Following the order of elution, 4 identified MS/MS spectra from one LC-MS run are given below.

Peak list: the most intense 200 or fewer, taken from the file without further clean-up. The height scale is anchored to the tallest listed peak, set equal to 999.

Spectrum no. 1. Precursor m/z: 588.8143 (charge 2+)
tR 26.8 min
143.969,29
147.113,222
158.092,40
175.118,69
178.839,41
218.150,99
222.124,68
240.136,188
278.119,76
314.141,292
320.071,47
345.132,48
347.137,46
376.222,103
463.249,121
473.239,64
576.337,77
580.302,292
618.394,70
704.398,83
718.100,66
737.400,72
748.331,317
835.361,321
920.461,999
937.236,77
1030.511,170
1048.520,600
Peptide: KQSEQLSSAAK [very high, 99%]
PTMs: none
Share of listed intensity explained: 64%
Peak annotations:
ion	m/z
y1	147.113
y2	218.150
b2-NH3	240.136
y4	376.222
y5	463.249
b4	473.239
y6	576.337
precursor-NH3(2+)	580.302
y7	704.398
y9	920.461
b10	1030.511
y10	1048.520

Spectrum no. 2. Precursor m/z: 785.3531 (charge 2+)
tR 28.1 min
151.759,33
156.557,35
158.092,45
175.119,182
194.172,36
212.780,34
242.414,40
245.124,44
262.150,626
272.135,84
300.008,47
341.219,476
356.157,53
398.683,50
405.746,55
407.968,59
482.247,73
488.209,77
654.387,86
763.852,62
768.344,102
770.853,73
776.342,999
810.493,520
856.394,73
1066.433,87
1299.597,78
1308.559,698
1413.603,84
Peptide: RDSETESSSSLESR [high, 90%]
PTMs: none
Share of listed intensity explained: 60%
Peak annotations:
ion	m/z
y1-NH3	158.092
y1	175.119
y2-NH3	245.124
y2	262.150
b2	272.135
b4	488.209
precursor-H2O(2+)	776.342
b10	1066.433
b12	1308.559
y13	1413.603

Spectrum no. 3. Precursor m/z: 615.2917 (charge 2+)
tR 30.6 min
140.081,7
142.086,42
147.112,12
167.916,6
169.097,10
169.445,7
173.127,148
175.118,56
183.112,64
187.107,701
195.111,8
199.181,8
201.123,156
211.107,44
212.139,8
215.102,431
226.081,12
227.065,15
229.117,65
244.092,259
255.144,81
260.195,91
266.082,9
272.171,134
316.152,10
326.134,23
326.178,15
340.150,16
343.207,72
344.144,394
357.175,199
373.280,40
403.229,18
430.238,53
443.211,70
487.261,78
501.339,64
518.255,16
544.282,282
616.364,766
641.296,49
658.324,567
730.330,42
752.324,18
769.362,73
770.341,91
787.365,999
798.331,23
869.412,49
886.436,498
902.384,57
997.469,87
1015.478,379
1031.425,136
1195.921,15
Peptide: DVEVENGGSAPR [very high, 99%]
PTMs: none
Share of listed intensity explained: 74%
Peak annotations:
ion	m/z
AP internal	169.097
y1	175.118
a2	187.107
VE-H2O internal	211.107
b2	215.102
EN-H2O internal	226.081
VE internal	229.117
EN internal	244.092
y2-NH3	255.144
y2	272.171
a3	316.152
b3-H2O	326.134
y3-NH3	326.178
y3	343.207
b3	344.144
y4	430.238
b4	443.211
y5	487.261
y6	544.282
y7-NH3	641.296
y7	658.324
y8-H2O	769.362
y8-NH3	770.341
y8	787.365
y9-NH3	869.412
y9	886.436
y10-H2O	997.469
y10	1015.478
Likely co-fragmented peptide: TVEDGPDDVER, 2+, precursor 616.27. Ions: b2 201.123, y3 403.229, y4 518.255, y6 730.330, y8 902.384, y9 1031.425

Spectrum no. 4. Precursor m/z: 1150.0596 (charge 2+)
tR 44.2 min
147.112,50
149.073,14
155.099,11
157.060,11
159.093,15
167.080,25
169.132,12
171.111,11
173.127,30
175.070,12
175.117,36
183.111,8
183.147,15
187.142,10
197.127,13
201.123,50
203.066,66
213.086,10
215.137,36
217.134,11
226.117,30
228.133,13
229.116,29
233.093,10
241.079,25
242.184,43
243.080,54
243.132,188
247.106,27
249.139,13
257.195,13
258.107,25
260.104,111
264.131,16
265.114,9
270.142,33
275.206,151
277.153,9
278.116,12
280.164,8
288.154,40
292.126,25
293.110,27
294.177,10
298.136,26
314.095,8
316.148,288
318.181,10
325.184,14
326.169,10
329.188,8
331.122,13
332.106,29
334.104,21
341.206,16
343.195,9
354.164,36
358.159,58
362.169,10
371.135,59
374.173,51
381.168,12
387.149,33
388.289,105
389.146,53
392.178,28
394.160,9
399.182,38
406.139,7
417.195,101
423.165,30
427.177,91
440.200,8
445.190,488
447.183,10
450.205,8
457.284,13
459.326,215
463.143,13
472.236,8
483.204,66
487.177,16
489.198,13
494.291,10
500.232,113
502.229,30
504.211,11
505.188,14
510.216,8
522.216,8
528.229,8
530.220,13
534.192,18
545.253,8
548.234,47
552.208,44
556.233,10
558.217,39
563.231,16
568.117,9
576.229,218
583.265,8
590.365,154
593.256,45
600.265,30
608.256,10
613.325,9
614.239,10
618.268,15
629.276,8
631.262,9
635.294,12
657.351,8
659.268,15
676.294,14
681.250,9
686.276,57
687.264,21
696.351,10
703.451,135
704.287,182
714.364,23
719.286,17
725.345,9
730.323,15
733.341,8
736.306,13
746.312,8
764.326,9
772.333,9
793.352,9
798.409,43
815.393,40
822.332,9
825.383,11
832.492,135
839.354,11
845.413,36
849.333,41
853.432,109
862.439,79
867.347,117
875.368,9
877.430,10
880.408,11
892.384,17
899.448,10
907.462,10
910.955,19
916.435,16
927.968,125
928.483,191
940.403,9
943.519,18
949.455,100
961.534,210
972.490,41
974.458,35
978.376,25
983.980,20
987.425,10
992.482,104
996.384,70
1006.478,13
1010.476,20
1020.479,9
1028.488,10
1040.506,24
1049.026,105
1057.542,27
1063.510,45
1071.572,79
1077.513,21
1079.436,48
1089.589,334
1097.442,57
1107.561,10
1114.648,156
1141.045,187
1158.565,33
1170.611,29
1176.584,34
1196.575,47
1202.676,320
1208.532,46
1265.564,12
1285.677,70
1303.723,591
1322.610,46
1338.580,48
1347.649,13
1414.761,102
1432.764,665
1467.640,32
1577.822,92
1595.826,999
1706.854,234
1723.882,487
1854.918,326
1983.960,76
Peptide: SDLEMQYETLQEELMALKK [very high, 99%]
PTMs: none
Share of listed intensity explained: 79%
Peak annotations:
ion	m/z
y1	147.112
a2	175.070
TL-CO internal	187.142
TL-H2O internal	197.127
DL-CO internal	201.123
b2	203.066
TL internal	215.137
DL internal	229.116
LK internal	242.184
LE internal	243.132
y2-H2O	257.195
QE internal	258.107
MQ internal	260.104
QY-CO internal	264.131
YE-CO internal	265.114
y2	275.206
a3	288.154
QY internal	292.126
YE internal	293.110
b3-H2O	298.136
b3	316.148
TLQ-H2O internal	325.184
TLQ internal	343.195
DLE internal	358.159
EMQ-H2O internal	371.135
LEM internal	374.173
QEE internal	387.149
y3	388.289
EMQ internal	389.146
YET internal	394.160
a4	417.195
MQY internal	423.165
b4-H2O	427.177
b4	445.190
y4	459.326
ETLQ internal	472.236
DLEM internal	489.198
LQEE internal	500.232
LEMQ internal	502.229
QYET internal	522.216
a5	548.234
EMQY internal	552.208
b5-H2O	558.217
b5	576.229
y5	590.365
a6	676.294
b6-H2O	686.276
b6-NH3	687.264
y6	703.451
b6	704.287
y13(2+)	798.409
y7	832.492
a7	839.354
b7-H2O	849.333
y14-H2O(2+)	853.432
y14(2+)	862.439
b7	867.347
y15(2+)	927.968
y8-H2O	943.519
y8	961.534
b8-H2O	978.376
y16-NH3(2+)	983.980
y16(2+)	992.482
b8	996.384
y17-NH3(2+)	1040.506
y17(2+)	1049.026
y9-H2O	1071.572
b9-H2O	1079.436
y9	1089.589
b9	1097.442
precursor-H2O(2+)	1141.045
y10	1202.676
y11	1303.723
b11	1338.580
y12-H2O	1414.761
y12	1432.764
y13-H2O	1577.822
y13	1595.826
y14-NH3	1706.854
y14	1723.882
y15	1854.918
y16	1983.960

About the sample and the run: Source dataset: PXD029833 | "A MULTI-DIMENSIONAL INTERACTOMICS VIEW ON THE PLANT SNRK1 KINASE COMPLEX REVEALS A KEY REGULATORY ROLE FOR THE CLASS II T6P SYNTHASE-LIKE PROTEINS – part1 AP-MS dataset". organism=Arabidopsis thaliana. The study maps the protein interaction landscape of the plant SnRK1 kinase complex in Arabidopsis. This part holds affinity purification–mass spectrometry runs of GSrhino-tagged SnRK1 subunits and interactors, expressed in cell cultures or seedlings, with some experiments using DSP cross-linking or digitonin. Protease: trypsin.